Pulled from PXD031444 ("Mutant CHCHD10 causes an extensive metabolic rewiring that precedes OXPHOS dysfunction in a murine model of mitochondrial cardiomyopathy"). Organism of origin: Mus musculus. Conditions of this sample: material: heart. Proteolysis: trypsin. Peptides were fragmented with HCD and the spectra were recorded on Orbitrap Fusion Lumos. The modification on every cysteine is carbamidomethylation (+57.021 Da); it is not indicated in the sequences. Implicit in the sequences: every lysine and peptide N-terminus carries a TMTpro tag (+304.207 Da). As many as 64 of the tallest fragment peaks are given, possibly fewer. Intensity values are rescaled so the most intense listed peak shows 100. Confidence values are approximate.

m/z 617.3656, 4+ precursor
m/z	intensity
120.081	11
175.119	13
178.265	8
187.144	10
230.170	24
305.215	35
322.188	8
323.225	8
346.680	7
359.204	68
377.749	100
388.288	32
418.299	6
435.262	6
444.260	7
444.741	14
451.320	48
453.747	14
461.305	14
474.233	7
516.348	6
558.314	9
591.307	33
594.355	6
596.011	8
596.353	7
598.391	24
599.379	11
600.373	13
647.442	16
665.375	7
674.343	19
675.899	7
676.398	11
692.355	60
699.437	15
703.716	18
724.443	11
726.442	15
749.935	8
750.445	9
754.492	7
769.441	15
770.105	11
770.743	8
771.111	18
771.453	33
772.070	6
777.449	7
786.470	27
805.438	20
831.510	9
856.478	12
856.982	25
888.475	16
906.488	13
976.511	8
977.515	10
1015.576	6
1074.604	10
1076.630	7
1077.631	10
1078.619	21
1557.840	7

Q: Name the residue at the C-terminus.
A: K = lysine.

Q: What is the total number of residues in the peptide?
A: It contains 14 residues.

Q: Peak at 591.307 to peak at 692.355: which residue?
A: A residue mass of 101.048, that of threonine (T), matches the observed gap of 101.048.

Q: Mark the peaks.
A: 451.320: y1 +K, 598.391: y2 +F, 699.437: y3 +T, 786.470: y4 +S, 1015.576: y6 +TQ, 724.443: y7++ +K, 831.510: y9++ +TI, 591.307: b3 +NGD, 692.355: b4 +T, 805.438: b5 +I, 906.488: b6 +T, 726.442: b8++ +IK, 769.441: y4-NH3, 674.343: b4-H2O, 888.475: b6-H2O, 777.449: a5, 647.442: internal TIK, 120.081: Imm-F, 305.215: intact tag

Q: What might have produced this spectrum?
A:
1) NGDTITIKTQSTFK - 99%